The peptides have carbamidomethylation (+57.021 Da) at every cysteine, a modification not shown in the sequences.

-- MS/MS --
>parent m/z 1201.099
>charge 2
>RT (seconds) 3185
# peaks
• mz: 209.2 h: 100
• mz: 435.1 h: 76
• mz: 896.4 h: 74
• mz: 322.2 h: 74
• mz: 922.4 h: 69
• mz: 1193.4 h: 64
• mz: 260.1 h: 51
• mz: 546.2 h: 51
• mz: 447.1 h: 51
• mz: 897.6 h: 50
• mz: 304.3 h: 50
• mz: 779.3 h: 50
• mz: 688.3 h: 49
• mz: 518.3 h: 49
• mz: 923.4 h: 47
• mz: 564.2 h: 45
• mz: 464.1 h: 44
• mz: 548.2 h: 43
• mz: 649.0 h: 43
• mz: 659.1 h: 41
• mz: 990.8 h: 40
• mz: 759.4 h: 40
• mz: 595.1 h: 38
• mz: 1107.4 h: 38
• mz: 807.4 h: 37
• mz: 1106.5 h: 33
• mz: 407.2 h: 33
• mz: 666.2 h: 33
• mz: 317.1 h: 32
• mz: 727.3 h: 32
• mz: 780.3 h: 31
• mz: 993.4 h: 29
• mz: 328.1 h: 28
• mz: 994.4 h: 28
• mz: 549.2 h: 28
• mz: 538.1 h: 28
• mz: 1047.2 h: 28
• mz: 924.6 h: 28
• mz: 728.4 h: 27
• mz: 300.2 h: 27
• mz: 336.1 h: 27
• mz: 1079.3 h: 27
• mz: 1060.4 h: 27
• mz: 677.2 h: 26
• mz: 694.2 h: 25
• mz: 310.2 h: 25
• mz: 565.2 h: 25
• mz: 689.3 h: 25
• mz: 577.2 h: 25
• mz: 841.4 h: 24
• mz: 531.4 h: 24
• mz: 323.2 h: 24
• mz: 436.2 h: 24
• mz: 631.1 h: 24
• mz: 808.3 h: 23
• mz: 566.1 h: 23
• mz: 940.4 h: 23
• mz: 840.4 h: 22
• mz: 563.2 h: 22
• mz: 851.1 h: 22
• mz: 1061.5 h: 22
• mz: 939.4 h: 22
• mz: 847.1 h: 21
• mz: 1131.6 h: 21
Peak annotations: [(209.2, "b2"), (310.2, "y2"), (322.2, "b3"), (435.1, "b4"), (436.2, "b4 iso1"), (538.1, "y4"), (546.2, "b5-H2O"), (564.2, "b5"), (727.3, "b6"), (840.4, "b7"), (922.4, "y8"), (923.4, "y8 iso1"), (939.4, "b8")]
Possible peptides:
#1 HAILEYLVNSMAHPTADDIYK | 99%
Elemental formula: C108H165N27O33S | Calculated mass: 2400.1784 Da | Backbone bonds with an ion: 10 of 20 | Organism: Bacillus subtilis | Observed mass: 2400.183 Da

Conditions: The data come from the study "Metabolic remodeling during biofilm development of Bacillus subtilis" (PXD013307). The origin of the sample is Bacillus subtilis subsp. subtilis NCIB 3610 = ATCC 6051 = DSM 10. Experimental condition: strain: NCIB 3610; material: pellicle biofilm cells; time: 32 h. The protease here was trypsin. Fragmentation = HCD. The fragment scans are low resolution (about ±0.5 m/z).